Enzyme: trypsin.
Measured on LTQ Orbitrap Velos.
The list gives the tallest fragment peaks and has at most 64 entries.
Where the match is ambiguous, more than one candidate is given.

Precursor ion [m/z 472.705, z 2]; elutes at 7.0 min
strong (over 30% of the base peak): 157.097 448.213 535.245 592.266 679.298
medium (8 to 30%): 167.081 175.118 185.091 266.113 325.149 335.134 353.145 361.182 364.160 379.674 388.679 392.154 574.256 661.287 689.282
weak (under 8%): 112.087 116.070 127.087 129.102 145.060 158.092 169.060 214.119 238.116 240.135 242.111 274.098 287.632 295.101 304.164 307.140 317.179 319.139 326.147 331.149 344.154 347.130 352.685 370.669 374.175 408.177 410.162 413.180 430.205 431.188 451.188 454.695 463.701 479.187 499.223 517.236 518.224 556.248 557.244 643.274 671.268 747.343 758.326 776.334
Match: [Gln->pyro-Glu]-QGPSGSSGER, 0.99
PTMs: cyclisation to pyroglutamate on the N-terminus
Theoretical neutral mass: 943.3995 Da
Matched intensity: 84%
Cleavages seen: 7 of 9
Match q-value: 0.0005
Neutral mass: 943.395 Da
Identified fragments: {"y1 +R": 175.118, "y3 +GE": 361.182, "y4 +S": 448.213, "y5 +S": 535.245, "y6 +G": 592.266, "y7 +S": 679.298, "y8 2+ +P": 388.679, "b2 +[Gln->pyro-Glu]-QG": 169.060, "b3 +P": 266.113, "b4 +S": 353.145, "b5 +G": 410.162, "y1-NH3": 158.092, "y3-NH3": 344.154, "y4-H2O": 430.205, "y4-NH3": 431.188, "y5-H2O": 517.236, "y5-NH3": 518.224, "y6-H2O": 574.256, "y6-H2O 2+": 287.632, "y7-H2O": 661.287, "y7-H2O 2+": 331.149, "y8-H2O 2+": 379.674, "b4-H2O": 335.134, "b5-H2O": 392.154, "b6-H2O": 479.187, "a3": 238.116, "a4": 325.149, "precursor-H2O 2+": 463.701, "internal SG": 145.060, "internal PS-CO": 157.097, "internal PS-H2O": 167.081, "internal PS": 185.091, "internal GPS": 242.111, "imm R-NH3": 112.087}